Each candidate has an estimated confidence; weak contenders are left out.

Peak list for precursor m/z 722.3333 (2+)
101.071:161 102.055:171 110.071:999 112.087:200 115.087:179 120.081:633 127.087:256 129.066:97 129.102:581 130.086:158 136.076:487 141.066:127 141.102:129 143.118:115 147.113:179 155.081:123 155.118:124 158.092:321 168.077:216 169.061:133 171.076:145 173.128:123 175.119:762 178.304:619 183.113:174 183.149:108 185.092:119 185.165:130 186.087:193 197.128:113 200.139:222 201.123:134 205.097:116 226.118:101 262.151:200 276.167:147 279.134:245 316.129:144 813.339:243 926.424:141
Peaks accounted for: y1 +R (175.119) | y2 +S (262.151) | y7 (813.339) | y8 +L (926.424) | b2 +QG (186.087) | b2-H2O (168.077) | b2-NH3 (169.061) | b3-NH3 (316.129) | a1 (101.071) | a2 (158.092) | Imm-E (102.055) | Imm-R-NH3 (112.087) | Imm-F (120.081)
Putative peptide: QGFGQLAM[Dioxidation]TSESR
Estimated confidence: 40%
Neutral mass: 1442.652 Da

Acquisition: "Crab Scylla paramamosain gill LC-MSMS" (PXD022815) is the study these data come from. Sampled organism(s): Scylla paramamosain. Gill proteins extracted with 8 M urea and sonication, cleaned up, separated by SDS-PAGE in five fractions, in-gel trypsin digestion, fractions pooled; C18 nanoLC with 194 min gradient on Orbitrap Fusion Lumos, DDA HCD; MaxQuant LFQ. The proteins underwent trypsin digestion. Data were collected with HCD fragmentation on Orbitrap Fusion Lumos.